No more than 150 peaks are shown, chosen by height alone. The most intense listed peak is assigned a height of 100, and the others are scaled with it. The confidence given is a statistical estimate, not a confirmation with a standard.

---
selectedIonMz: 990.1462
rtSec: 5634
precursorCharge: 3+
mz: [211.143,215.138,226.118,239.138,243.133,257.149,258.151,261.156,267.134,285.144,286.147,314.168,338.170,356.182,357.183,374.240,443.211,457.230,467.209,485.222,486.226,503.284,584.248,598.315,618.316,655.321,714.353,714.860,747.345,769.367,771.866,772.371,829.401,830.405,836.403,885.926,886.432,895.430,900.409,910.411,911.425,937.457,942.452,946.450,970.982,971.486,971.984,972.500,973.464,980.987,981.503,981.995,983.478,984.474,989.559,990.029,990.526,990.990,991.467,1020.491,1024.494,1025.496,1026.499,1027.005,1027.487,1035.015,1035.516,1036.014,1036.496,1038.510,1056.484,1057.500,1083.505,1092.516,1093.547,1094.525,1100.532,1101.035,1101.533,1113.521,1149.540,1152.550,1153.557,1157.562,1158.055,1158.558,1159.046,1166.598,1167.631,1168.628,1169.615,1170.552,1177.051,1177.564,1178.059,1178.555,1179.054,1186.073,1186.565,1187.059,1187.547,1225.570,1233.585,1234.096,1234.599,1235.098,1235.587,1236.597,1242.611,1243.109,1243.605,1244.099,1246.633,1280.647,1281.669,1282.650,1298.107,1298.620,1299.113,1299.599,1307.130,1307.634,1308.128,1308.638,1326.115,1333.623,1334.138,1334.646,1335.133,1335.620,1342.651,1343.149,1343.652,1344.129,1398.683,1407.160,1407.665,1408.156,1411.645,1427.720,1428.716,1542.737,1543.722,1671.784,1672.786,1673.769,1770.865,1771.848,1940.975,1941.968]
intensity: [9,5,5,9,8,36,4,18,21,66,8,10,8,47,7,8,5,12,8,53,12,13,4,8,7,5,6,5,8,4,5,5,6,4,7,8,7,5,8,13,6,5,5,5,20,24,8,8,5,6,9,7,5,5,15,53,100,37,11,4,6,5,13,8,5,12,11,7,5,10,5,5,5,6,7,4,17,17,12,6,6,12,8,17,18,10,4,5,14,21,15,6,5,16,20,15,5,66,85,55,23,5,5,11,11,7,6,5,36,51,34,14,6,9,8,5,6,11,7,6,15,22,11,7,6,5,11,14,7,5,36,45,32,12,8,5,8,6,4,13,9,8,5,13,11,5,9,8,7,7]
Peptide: [+42.0106]-LEAELGNMQGLVEDFKNKYEDEINK (0.80)
Measured neutral mass: 2967.417 Da
Fragment ions: 261.156 [y2], 374.240 [y3], 503.284 [y4], 618.316 [y5], 747.345 [y6], 910.411 [y7], 1038.510 [y8], 1152.550 [y9], 1280.647 [y10], 1427.720 [y11], 714.353 [y11^2], 1542.737 [y12], 771.866 [y12^2], 1671.784 [y13], 836.403 [y13^2], 1770.865 [y14], 885.926 [y14^2], 1940.975 [y16], 970.982 [y16^2], 1035.015 [y17^2], 1100.532 [y18^2], 1157.562 [y19^2], 1186.073 [y20^2], 1242.611 [y21^2], 1307.130 [y22^2], 1342.651 [y23^2], 895.430 [y23^3], 1407.160 [y24^2], 285.144 [b2], 356.182 [b3], 485.222 [b4], 598.315 [b5], 655.321 [b6], 769.367 [b7], 900.409 [b8], 1233.585 [b21^2], 1298.107 [b22^2], 1411.645 [b24^2], 1020.491 [y8-H2O], 1026.499 [y17-NH3^2], 1177.051 [y20-H2O^2], 1177.564 [y20-NH3^2], 1234.096 [y21-NH3^2], 1298.620 [y22-NH3^2], 1333.623 [y23-H2O^2], 1334.138 [y23-NH3^2], 1398.683 [y24-NH3^2], 267.134 [b2-H2O], 338.170 [b3-H2O], 467.209 [b4-H2O], 257.149 [a2], 457.230 [a4], 984.474 [precursor-NH3^3], 215.138 [int. EL-CO], 243.133 [int. EL], 314.168 [int. AEL], 443.211 [int. EAEL], 258.151 [a2 iso1], 286.147 [b2 iso1], 357.183 [b3 iso1], 486.226 [b4 iso1], 714.860 [y11^2 iso1], 772.371 [y12^2 iso1], 886.432 [y14^2 iso1], 971.486 [y16^2 iso1], 971.984 [y16^2 iso2], 1027.005 [y17-NH3^2 iso1], 1035.516 [y17^2 iso1], 1036.014 [y17^2 iso2], 1101.035 [y18^2 iso1], 1101.533 [y18^2 iso2], 1153.557 [y9 iso1], 1158.055 [y19^2 iso1], 1158.558 [y19^2 iso2], 1178.059 [y20-NH3^2 iso1], 1178.555 [y20-NH3^2 iso2], 1179.054 [y20-NH3^2 iso3], 1186.565 [y20^2 iso1], 1187.059 [y20^2 iso2], 1234.599 [y21-NH3^2 iso1], 1235.098 [y21-NH3^2 iso2], 1243.109 [y21^2 iso1], 1243.605 [y21^2 iso2], 1244.099 [y21^2 iso3], 1299.113 [y22-NH3^2 iso1], 1307.634 [y22^2 iso1], 1308.128 [y22^2 iso2], 1308.638 [y22^2 iso3], 1334.646 [y23-NH3^2 iso1], 1343.149 [y23^2 iso1], 1343.652 [y23^2 iso2], 1407.665 [y24^2 iso1], 1408.156 [y24^2 iso2], 1428.716 [y11 iso1], 1672.786 [y13 iso1], 1941.968 [y16 iso1]

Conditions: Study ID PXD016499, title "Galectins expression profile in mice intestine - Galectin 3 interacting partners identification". Biological source: Mus musculus. Sample conditions: strain: C57BL/6; material: jejunum enterocytes. Protease for the digest: trypsin. Method used for fragmentation: HCD.